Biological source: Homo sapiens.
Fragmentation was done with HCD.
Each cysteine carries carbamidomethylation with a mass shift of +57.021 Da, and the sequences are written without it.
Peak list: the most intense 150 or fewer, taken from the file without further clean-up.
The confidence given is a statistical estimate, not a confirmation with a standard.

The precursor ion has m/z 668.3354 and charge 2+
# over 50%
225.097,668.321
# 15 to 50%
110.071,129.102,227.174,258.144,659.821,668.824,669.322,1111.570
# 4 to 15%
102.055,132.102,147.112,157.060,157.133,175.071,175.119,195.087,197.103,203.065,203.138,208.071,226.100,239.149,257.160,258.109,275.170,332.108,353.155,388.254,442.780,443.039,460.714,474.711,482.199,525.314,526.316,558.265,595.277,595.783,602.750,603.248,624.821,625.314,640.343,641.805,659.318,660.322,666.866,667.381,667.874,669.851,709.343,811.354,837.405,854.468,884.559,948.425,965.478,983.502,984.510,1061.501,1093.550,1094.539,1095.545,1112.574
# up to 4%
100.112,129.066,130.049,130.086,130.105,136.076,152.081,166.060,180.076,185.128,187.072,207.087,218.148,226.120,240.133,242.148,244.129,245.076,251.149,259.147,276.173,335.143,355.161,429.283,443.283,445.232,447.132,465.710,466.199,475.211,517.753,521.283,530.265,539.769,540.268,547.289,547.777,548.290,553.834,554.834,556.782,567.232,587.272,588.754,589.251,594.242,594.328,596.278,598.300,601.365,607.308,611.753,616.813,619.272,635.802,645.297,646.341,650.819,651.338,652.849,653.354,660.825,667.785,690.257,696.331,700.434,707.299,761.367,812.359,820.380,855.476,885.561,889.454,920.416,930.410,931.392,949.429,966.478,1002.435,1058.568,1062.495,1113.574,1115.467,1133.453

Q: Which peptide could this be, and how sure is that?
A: SHQETLDHIQK
Estimated probability: 99%

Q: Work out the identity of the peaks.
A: 225.097 = b2; 129.102 = y1-H2O; 258.144 = y2-NH3; 1111.570 = y9; 659.821 = precursor-NH3²⁺; 110.071 = imm(H); 525.314 = y4; 275.170 = y2; 353.155 = b3; 1094.539 = y9-NH3; 147.112 = y1; 197.103 = a2; 624.821 = y10²⁺; 983.502 = y8; 1112.574 = y9 isotope; 854.468 = y7; 659.318 = precursor-H2O²⁺; 257.160 = y2-H2O; 660.322 = precursor-NH3²⁺ isotope; 226.100 = b2 isotope; 948.425 = b8; 474.711 = b8²⁺; 1095.545 = y9-NH3 isotope; 811.354 = b7; 102.055 = imm(E); 1061.501 = b9; 388.254 = y3; 482.199 = b4; 984.510 = y8 isotope; 1093.550 = y9-H2O; 526.316 = y4 isotope; 258.109 = int QE; 640.343 = y5; 595.277 = b10²⁺; 130.086 = y1-NH3; 207.087 = b2-H2O; 660.825 = precursor-NH3²⁺ 2nd isotope; 812.359 = b7 isotope; 335.143 = b3-H2O; 855.476 = y7 isotope; 466.199 = b8-NH3²⁺; 930.410 = b8-H2O; 920.416 = a8; 547.777 = y9-NH3²⁺; 259.147 = y2-NH3 isotope; 696.331 = b6; 547.289 = y9-H2O²⁺; 1062.495 = b9 isotope; 276.173 = y2 isotope; 931.392 = b8-NH3; 1113.574 = y9 2nd isotope; 949.429 = b8 isotope; 475.211 = b8²⁺ isotope; 130.105 = y1-H2O isotope; 251.149 = int HI; 465.710 = b8-H2O²⁺; 242.148 = int IQ

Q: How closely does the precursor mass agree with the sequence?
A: Error in ppm: -1.2 (calculated m/z 668.3362).

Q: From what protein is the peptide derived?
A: DBIRD complex subunit ZNF326 (ZNF326, Q5BKZ1), residues 335 to 345.

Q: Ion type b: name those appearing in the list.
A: b2, b3, b4, b6, b7, b8, b9 and b10.

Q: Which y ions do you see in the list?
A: y1, y2, y3, y4, y5, y7, y8, y9 and y10.